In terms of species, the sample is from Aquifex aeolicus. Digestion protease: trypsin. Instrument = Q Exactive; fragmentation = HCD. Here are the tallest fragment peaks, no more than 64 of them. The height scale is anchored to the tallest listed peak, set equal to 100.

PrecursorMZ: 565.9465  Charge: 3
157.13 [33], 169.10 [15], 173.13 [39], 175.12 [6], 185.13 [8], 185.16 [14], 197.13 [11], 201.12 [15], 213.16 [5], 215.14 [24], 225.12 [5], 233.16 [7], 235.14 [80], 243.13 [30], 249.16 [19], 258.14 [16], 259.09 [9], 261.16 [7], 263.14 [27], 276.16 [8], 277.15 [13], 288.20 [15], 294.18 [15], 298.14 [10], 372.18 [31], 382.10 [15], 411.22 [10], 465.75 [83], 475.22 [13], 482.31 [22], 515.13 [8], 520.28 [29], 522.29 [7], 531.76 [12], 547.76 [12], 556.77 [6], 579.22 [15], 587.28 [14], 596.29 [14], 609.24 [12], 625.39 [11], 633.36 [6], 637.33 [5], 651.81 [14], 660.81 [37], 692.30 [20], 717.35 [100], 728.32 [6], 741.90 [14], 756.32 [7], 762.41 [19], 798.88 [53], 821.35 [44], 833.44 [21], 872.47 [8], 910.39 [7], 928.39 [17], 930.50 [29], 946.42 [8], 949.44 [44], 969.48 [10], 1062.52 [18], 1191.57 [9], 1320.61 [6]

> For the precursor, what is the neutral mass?
Neutral mass: 1694.818 Da; formula: (m/z − 1.00728) × 3.

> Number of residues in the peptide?
The peptide is 13 residues long.

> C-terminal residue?
Aspartate, D.

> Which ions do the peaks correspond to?
579.22: y4, 692.30: y5, 821.35: y6, 949.44: y7, 475.22: y7++, 1062.52: y8, 531.76: y8++, 1191.57: y9, 596.29: y9++, 1320.61: y10, 660.81: y10++, 717.35: y11++, 798.88: y12++, 263.14: b2, 587.28: y9-H2O++, 651.81: y10-H2O++, 235.14: a2, 215.14: internal LE-CO, 225.12: internal LE-H2O, 243.13: internal LE, 249.16: internal YL-CO, 258.14: internal KE, 259.09: internal EE, 277.15: internal YL, 372.18: internal LEE

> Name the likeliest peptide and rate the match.
VYLEEIKELC(+57.02)RED
Estimated confidence: 0.99

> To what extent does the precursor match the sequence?
The m/z calculates to 565.9468, so the error is -0.5 ppm.

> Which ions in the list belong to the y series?
y4, y5, y6, y7, y8, y9, y10, y11 and y12.

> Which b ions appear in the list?
b2.